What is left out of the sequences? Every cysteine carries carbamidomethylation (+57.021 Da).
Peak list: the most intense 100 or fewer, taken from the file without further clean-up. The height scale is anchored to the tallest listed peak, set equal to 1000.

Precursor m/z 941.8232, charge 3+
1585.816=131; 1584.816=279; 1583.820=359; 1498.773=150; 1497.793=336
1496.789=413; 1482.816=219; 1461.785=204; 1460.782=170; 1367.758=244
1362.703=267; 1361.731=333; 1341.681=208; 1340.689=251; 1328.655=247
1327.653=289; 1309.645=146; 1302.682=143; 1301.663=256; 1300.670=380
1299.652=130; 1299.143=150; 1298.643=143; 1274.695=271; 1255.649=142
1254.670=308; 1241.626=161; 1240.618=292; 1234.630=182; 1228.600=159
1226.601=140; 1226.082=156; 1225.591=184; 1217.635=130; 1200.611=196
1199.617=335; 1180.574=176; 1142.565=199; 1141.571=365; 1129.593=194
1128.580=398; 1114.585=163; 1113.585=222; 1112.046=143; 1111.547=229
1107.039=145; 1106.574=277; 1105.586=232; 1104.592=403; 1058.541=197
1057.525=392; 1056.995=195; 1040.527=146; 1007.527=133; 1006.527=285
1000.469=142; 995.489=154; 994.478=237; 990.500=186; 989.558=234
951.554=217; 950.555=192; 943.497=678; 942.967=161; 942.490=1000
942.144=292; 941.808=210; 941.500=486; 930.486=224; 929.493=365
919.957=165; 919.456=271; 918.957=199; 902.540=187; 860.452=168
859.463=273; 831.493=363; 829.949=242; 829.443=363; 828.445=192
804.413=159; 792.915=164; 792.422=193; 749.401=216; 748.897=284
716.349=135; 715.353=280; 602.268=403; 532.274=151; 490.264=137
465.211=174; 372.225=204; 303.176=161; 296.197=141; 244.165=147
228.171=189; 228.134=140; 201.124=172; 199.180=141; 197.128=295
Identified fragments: 228.171 (b2) | 465.211 (y4) | 490.264 (b4) | 602.268 (y5) | 715.353 (y6) | 748.897 (y14++) | 749.401 (y14++ isotope) | 792.422 (y15++) | 804.413 (b14-NH3++) | 828.445 (y7) | 929.493 (y8) | 994.478 (b8) | 995.489 (b8 isotope) | 1040.527 (y9-NH3) | 1057.525 (y9) | 1111.547 (y10-NH3) | 1128.580 (y10) | 1129.593 (y10 isotope) | 1141.571 (b9) | 1142.565 (b9 isotope) | 1199.617 (y11) | 1200.611 (y11 isotope) | 1240.618 (b10) | 1241.626 (b10 isotope) | 1298.643 (y23++) | 1299.143 (y23++ isotope) | 1299.652 (a11) | 1300.670 (y12) | 1301.663 (y12 isotope) | 1309.645 (b11-H2O) | 1327.653 (b11) | 1328.655 (b11 isotope) | 1362.703 (y24++) | 1496.789 (y14) | 1497.793 (y14 isotope) | 1583.820 (y15) | 1584.816 (y15 isotope) | 1585.816 (y15 2nd isotope)
ID: VKFDIFEDFVSPVTAAQTLLHSACK
Posterior probability: 90%
Elemental formula: C129H199N31O38S; Mass error: +5.8 ppm; Share of listed intensity explained: 40%; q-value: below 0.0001; Residues whose order the peaks leave open: F3-D4, I5-D8, P12-V13, S22-K25

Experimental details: Sample from Nasonia vitripennis. Digestion: trypsin. For these measurements the instrument was Q Exactive HF.